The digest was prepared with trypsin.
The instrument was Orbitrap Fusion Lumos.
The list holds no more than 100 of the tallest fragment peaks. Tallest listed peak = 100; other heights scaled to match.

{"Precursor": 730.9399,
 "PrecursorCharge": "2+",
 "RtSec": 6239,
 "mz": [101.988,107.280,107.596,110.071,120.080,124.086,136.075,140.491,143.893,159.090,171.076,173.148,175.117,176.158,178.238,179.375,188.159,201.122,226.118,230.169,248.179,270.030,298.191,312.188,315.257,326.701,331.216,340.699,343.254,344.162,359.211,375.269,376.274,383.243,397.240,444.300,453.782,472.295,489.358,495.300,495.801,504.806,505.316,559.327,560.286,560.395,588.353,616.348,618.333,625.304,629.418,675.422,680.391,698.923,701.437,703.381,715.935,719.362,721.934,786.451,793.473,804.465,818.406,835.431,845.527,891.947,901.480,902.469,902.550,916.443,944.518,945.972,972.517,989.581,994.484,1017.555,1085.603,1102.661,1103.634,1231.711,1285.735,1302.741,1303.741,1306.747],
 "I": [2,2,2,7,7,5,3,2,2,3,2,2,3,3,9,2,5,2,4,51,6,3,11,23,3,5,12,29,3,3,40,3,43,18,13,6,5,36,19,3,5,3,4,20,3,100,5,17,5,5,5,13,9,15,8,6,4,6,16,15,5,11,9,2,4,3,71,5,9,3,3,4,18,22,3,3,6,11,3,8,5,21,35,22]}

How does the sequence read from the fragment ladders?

At charge 2+, a precursor m/z of 730.9399 gives a neutral mass of 1459.865 Da.

y ions in order from the C-terminus, measured from water plus a proton (19.018):
y1 376.274: +357.256 = K(+229.16)
y2 489.358: +113.084 = L/I
y3 560.395: +71.037 = A
y4 675.422: +115.027 = a gap consistent with D
y6 845.527: +170.105 = possibly A + V, or G + L/I (order not shown)
y7 902.550: +57.023 = G
y8 989.581: +87.031 = S
y9 1102.661: +113.080 = L/I
Remaining mass between the last y ion and MH+: 358.21 = E with the terminal +229.16

b series read N-terminus first; origin at a proton (1.007):
b1 359.211: +358.204 = E with the terminal +229.16
b2 472.295: +113.084 = L/I
b3 559.327: +87.032 = S
b4 616.348: +57.021 = G
b6 786.451: +170.103 = possibly A + V, or G + L/I (order not shown)
b7 901.480: +115.029 = a gap consistent with D
b8 972.517: +71.037 = A
b9 1085.603: +113.086 = L/I
Subtract the last b ion from the whole peptide (MH+, less water): 357.26 = K(+229.16)

So far the sequence reads [TMT6plex]-ELSG(170.103 Da)(115.029 Da)ALK[TMT6plex], with masses in place of the unread parts. Leu and Ile weigh the same, so both are written L.

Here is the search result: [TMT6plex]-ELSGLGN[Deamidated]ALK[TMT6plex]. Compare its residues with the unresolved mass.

The gap of 170.103 is LG, calculated 170.106.
The gap of 115.029 is N[Deamidated], calculated 115.027.
Its calculated mass is 1459.865 Da, and the precursor gives 1459.865.

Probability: 0.99
Annotated peaks:
201.122	internal LS
230.169	intact tag
331.216	a1
359.211	b1
376.274	y1
444.300	a2
472.295	b2
489.358	y2
559.327	b3
560.395	y3
588.353	a4
616.348	b4
675.422	y4
721.934	precursor-H2O(2+)
786.451	b6
845.527	y6
901.480	b7
902.550	y7
944.518	a8
972.517	b8
989.581	y8
1085.603	b9
1102.661	y9